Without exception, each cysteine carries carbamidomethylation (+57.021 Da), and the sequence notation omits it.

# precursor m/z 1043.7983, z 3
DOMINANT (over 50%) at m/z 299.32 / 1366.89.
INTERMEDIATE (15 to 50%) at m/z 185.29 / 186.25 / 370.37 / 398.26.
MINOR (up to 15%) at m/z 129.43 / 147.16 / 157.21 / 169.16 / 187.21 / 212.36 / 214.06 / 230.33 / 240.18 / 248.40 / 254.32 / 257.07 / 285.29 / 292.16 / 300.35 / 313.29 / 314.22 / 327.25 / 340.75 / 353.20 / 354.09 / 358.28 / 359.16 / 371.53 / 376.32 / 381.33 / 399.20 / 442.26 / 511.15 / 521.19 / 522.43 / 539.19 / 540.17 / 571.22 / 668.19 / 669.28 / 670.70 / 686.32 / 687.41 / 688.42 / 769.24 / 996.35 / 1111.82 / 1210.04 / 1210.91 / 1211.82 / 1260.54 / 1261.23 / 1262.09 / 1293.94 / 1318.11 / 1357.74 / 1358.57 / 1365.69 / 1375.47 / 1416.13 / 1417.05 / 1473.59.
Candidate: IANVPN[Deamidated]TEEDEHFCDFVDNLTEYQTK
Confidence: fairly confident, 85%
Close rivals: other [doubtful, 15%]
Calculated mass: 3128.3557 Da | Error: +5.6 ppm | Bonds covered: 11 of 25 | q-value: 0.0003 | Taxon: Mus musculus | Neutral mass: 3128.373 Da | Residues whose order the peaks leave open: I1-A2, E8-D15, D18-E22, Q24-K26
Annotation:
- a2, 157.21
- b2, 185.29
- y2-H2O, 230.33
- b3, 299.32
- y3-H2O, 358.28
- a4, 370.37
- y3, 376.32
- b4, 398.26
- b4 M+1, 399.20
- y4, 539.19
- y4 M+1, 540.17
- y9, 1111.82
- y19 2+, 1210.04
- y10, 1210.91
- y10 M+1, 1211.82
- y20 2+, 1260.54
- y21 2+, 1318.11
- y11, 1357.74
- y11 M+1, 1358.57
- y22 2+, 1366.89
- y23 2+, 1416.13

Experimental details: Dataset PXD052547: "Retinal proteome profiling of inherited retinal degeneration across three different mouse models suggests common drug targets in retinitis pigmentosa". The sample was prepared from Mus musculus. The study profiles the retinal proteome of three inherited retinal degeneration mouse models (rd10, RhoP23H/WT and Rpe65 knockout) against age- and sex-matched wild-type mice to find shared disease pathways and drug targets in retinitis pigmentosa. Cohorts were raised at two institutions and measured in three facilities with data-dependent or data-independent acquisition. The runs here are P23H heterozygous retinas from one data-dependent acquisition cohort. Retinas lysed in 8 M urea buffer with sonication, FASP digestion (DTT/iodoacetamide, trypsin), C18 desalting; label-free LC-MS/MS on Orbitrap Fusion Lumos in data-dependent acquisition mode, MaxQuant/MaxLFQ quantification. The sample: material: retina; genotype: RhoP23H/WT heterozygous; health: retinitis pigmentosa model (autosomal dominant). The sample was digested using trypsin. Spectra from Orbitrap Fusion Lumos, fragmentation method HCD. MS2 resolution: low (0.5 m/z tolerance).